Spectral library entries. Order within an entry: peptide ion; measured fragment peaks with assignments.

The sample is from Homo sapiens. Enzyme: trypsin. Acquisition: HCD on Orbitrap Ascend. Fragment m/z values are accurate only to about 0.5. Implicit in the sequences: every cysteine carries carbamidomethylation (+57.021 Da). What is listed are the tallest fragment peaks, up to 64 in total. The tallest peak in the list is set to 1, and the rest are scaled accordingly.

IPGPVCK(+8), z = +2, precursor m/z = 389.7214
110.04 (rel. 0.05)
120.10 (rel. 0.09)
127.12 (rel. 0.11)
129.07 (rel. 0.09)
130.07 (rel. 0.06)
133.01 (rel. 0.03)
136.07 (rel. 0.05)
137.10 (rel. 0.15) y1-18
143.12 (rel. 0.04)
147.07 (rel. 0.06)
155.06 (rel. 0.23) y1
157.07 (rel. 0.03)
167.01 (rel. 0.03)
169.10 (rel. 0.09)
175.12 (rel. 0.03)
183.14 (rel. 0.07) a2
185.06 (rel. 0.04)
197.13 (rel. 0.04)
199.08 (rel. 0.03)
211.16 (rel. 0.04) b2
226.14 (rel. 0.03)
246.15 (rel. 0.02)
252.10 (rel. 0.06)
254.13 (rel. 0.06)
256.14 (rel. 0.12) y4^2
258.06 (rel. 0.02)
271.20 (rel. 0.04)
279.26 (rel. 0.03)
280.06 (rel. 0.02)
288.17 (rel. 0.03)
289.24 (rel. 0.02)
297.10 (rel. 0.12) y2-18
298.10 (rel. 0.05)
303.99 (rel. 0.02)
314.25 (rel. 0.02)
315.14 (rel. 0.46) y2
323.23 (rel. 0.16)
333.12 (rel. 1.00) y6^2
333.92 (rel. 0.05)
351.18 (rel. 0.13)
357.08 (rel. 0.06)
363.16 (rel. 0.03)
365.22 (rel. 0.03) b4
368.21 (rel. 0.02)
369.25 (rel. 0.03)
375.16 (rel. 0.06)
380.23 (rel. 0.03)
386.17 (rel. 0.04)
414.21 (rel. 0.15) y3
420.27 (rel. 0.03)
432.14 (rel. 0.03)
466.15 (rel. 0.02)
483.21 (rel. 0.04)
510.60 (rel. 0.03)
511.27 (rel. 0.47) y4
512.05 (rel. 0.03)
529.22 (rel. 0.10)
535.32 (rel. 0.02)
550.26 (rel. 0.05)
551.30 (rel. 0.03)
568.38 (rel. 0.91) y5
647.45 (rel. 0.05)
665.38 (rel. 0.59) y6
666.12 (rel. 0.05)
Confidence: near certain

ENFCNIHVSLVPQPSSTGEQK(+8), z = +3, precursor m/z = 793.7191
199.07 (rel. 0.08)
226.07 (rel. 0.28) b2-18
244.10 (rel. 0.12) b2
257.05 (rel. 0.11)
282.10 (rel. 0.09)
419.16 (rel. 0.09)
421.28 (rel. 0.09) y8^2
485.28 (rel. 0.09) y9^2
524.96 (rel. 0.13) y10-18^2
533.52 (rel. 0.22)
535.84 (rel. 0.09)
542.23 (rel. 0.11)
551.42 (rel. 0.10) b9^2
570.50 (rel. 0.08)
590.37 (rel. 0.08)
598.85 (rel. 0.10) b10-18^2
607.95 (rel. 0.14) b10^2
610.18 (rel. 0.08)
611.48 (rel. 0.09)
639.32 (rel. 0.08) y6-18
657.35 (rel. 0.14) y6
664.70 (rel. 0.10)
673.15 (rel. 0.10)
675.40 (rel. 0.09)
693.20 (rel. 0.10)
697.46 (rel. 0.08)
709.53 (rel. 0.21)
714.85 (rel. 0.14)
740.47 (rel. 0.09)
744.48 (rel. 0.12) y7
760.46 (rel. 0.10)
761.56 (rel. 0.09)
763.54 (rel. 0.10)
770.14 (rel. 0.09) b13^2
772.40 (rel. 0.08)
778.48 (rel. 0.10) b6
784.51 (rel. 0.31)
785.36 (rel. 0.09)
808.58 (rel. 0.08)
822.47 (rel. 0.09)
823.42 (rel. 0.08)
840.41 (rel. 0.12)
841.51 (rel. 1.00) y8
842.55 (rel. 0.10) y8+i
887.47 (rel. 0.10)
897.59 (rel. 0.10)
952.50 (rel. 0.09) y9-17
986.60 (rel. 0.10)
1014.44 (rel. 0.18) b8
1065.55 (rel. 0.11)
1066.56 (rel. 0.47) y10
1067.52 (rel. 0.14) y10+i
1068.52 (rel. 0.10)
1083.36 (rel. 0.18)
1101.34 (rel. 0.14)
1167.46 (rel. 0.11)
1168.48 (rel. 0.09)
1172.51 (rel. 0.10)
1189.62 (rel. 0.09)
1196.48 (rel. 0.17)
1214.50 (rel. 0.13) b10
1288.68 (rel. 0.10)
1295.76 (rel. 0.10)
1313.67 (rel. 0.18) b11
Confidence: near certain